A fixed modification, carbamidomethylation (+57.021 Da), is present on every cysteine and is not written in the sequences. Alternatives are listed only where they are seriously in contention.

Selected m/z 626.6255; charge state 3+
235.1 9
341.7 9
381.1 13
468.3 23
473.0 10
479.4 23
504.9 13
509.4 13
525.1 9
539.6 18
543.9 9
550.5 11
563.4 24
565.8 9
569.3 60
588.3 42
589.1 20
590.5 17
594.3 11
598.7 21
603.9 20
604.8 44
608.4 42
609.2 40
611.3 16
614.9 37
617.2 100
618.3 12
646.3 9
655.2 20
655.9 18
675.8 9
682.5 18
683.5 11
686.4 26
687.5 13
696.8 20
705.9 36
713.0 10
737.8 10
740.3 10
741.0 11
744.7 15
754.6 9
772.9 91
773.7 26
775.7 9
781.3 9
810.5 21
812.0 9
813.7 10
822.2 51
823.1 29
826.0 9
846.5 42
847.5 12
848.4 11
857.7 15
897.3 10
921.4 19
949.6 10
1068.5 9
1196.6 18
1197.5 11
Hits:
1) ADFPDDFLFGAITSSM(+15.99)K	99%
Formula: C85H124N18O28S; Theoretical neutral mass: 1876.8553 Da; Precursor mass error: -0.3 ppm; Bonds covered: 9 of 16; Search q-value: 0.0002; From protein: Beta-glucosidase (KP509_04G111300, A0A8T2V0L3); Precursor neutral mass: 1876.855 Da; Stretches of unproven order: A1-D2, P4-L8, S15-K17
Marked peaks:
341.7,y6(2+)
381.1,y3
468.3,y4
479.4,y9(2+)
563.4,b10(2+)
569.3,y5
598.7,b11(2+)
655.2,b12(2+)
682.5,y6
705.9,b13(2+)
772.9,y14(2+)
810.5,y8
846.5,y15(2+)
921.4,b8
1068.5,b9
1196.6,b11
1197.5,b11 M+1

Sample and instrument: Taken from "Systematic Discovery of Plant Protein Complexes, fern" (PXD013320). The sample was taken from Ceratopteris richardii. Recorded for this sample: run type: fraction series; material: frond extract; extract: native extract, size exclusion chromatography. The protease here was trypsin. The spectra were recorded on Orbitrap Fusion. Expect fragment mass errors of up to 0.5 m/z.